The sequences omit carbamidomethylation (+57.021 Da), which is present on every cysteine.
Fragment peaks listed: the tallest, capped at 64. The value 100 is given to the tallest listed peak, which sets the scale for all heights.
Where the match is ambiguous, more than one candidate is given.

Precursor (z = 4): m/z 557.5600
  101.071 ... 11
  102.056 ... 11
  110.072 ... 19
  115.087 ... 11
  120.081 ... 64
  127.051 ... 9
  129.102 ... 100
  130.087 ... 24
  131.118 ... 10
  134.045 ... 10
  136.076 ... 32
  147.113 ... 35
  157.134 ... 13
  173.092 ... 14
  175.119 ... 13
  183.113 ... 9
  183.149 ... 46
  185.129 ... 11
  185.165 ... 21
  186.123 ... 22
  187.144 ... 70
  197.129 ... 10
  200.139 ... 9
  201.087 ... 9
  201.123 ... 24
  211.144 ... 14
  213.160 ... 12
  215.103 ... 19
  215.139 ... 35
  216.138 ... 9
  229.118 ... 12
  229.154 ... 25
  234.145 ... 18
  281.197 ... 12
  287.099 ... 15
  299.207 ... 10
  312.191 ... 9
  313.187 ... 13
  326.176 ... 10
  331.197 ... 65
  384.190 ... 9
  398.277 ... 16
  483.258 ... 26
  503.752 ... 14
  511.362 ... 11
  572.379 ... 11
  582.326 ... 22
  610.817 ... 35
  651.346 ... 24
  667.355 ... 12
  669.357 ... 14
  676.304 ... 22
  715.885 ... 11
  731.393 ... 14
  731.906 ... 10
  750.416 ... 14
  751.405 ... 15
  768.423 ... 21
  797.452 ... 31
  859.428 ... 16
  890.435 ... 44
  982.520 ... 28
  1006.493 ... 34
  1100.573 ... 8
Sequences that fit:
1. GKLVIN(+0.98)GNPITIFQERDPSK - 0.80
2. GKLVINGN(+0.98)PITIFQERDPSK - 0.20
Too few site-determining ions to place the modification firmly.
Protein: Glyceraldehyde-3-phosphate dehydrogenase (GAPDH, P04406)
Taxon: Homo sapiens
Precursor neutral mass: 2226.211 Da
What each peak is, taking the likeliest candidate: 129.102: y1-H2O; 331.197: y3; 120.081: immonium F; 147.113: y1; 610.817: y10^2; 1006.493: y8; 797.452: b8; 130.087: y1-NH3; 186.123: b2; 215.103: y4-NH3^2; 234.145: y2; 398.277: b4; 859.428: y7; 287.099: int N(+0.98)GN; 503.752: y8^2; 313.187: y3-H2O; 667.355: y11^2; 281.197: b3-H2O; 511.362: b5; 101.071: immonium Q; 102.056: immonium E; 715.885: y12^2; 299.207: b3; 312.191: int PIT; 216.138: y2-H2O

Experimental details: Biological source: Homo sapiens. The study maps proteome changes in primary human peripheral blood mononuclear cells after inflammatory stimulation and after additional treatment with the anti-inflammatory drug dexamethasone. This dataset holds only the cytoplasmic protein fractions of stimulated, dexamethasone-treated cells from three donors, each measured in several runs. Recorded for this sample: material: peripheral blood mononuclear cells; treatment: inflammatory stimulation plus dexamethasone; extract: cytoplasmic proteins. Frag. method: HCD.